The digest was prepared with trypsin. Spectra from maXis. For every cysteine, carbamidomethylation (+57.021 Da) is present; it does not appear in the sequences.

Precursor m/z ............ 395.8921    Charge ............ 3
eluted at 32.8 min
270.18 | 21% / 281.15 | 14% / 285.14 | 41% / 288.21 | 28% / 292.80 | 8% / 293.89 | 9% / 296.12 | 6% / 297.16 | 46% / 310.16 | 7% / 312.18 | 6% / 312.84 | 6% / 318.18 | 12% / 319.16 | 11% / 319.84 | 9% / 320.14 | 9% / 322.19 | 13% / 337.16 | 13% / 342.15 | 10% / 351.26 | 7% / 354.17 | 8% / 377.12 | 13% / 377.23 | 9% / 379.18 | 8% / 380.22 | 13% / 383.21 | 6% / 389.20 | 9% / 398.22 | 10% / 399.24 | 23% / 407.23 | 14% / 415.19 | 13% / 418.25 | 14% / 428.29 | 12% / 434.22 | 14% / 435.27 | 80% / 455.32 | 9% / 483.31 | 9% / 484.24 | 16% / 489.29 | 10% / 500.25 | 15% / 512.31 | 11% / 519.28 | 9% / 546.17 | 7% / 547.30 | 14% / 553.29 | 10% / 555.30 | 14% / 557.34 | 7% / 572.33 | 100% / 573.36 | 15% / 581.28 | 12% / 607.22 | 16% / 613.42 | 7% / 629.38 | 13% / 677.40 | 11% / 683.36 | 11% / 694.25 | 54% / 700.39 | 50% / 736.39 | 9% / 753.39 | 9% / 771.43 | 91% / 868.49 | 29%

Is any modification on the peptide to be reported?
No, none to report.

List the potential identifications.
AFVPAQHFIR - 0.99

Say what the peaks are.
288.21 y2
435.27 y3
572.33 y4
700.39 y5
771.43 y6
868.49 y7
318.18 b3
418.25 y3-NH3
555.30 y4-NH3
683.36 y5-NH3
297.16 internal PAQ
337.16 internal AQH
398.22 internal HFI
484.24 internal AQHF
581.28 internal PAQHF